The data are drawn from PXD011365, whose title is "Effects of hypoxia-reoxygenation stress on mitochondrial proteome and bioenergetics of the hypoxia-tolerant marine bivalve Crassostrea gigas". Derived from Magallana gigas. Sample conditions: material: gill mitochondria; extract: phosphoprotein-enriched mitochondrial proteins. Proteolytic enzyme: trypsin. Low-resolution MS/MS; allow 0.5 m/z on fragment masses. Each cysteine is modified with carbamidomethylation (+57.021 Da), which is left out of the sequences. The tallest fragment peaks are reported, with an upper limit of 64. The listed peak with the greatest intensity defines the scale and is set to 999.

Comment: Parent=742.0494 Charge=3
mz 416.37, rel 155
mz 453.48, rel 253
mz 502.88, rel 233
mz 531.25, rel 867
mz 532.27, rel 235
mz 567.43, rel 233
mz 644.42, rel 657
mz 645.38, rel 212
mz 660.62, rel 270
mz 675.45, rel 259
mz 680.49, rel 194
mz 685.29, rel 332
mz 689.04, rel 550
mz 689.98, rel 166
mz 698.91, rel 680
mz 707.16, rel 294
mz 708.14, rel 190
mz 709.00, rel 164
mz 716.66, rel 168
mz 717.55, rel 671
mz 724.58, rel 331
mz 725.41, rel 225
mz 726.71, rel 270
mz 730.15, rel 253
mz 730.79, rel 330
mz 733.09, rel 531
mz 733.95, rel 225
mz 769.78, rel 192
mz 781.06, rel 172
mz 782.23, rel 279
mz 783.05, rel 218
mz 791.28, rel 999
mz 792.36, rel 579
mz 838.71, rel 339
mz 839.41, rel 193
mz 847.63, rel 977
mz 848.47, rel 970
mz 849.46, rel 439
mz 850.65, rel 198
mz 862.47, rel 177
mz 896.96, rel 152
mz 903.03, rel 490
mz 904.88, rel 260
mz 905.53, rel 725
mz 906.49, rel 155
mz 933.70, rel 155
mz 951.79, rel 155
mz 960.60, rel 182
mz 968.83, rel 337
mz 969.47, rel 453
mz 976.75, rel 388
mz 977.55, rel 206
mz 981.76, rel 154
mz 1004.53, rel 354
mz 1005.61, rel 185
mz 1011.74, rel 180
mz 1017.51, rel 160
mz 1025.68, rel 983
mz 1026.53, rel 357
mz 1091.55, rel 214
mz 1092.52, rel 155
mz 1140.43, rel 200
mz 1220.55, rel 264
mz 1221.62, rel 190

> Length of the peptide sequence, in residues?
19 residues.

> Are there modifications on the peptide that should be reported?
No.

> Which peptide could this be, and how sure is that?
- LHDINAQLVEDQGFLDQLR: very strong, 99%

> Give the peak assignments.
416.37  y(3)
453.48  b(8)^2+
502.88  b(9)^2+
531.25  y(4)
532.27  y(4) isotope
567.43  b(10)^2+
644.42  y(5)
645.38  y(5) isotope
660.62  y(11)^2+
689.04  b(12)^2+
717.55  b(13)^2+
781.06  y(13)^2+
791.28  b(14)^2+ or y(6)
847.63  b(15)^2+
848.47  y(7)
849.46  y(7) isotope
904.88  b(16)^2+
905.53  b(8)
906.49  b(8) isotope
969.47  b(17)^2+
1004.53  b(9)
1005.61  b(9) isotope
1025.68  b(18)^2+
1091.55  y(9)
1092.52  y(9) isotope
1220.55  y(10)
1221.62  y(10) isotope

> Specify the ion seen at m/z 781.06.
The ion at m/z 781.06 is y(13)^2+, corresponding to the last 13 residues (QLVEDQGFLDQLR), charge 2+.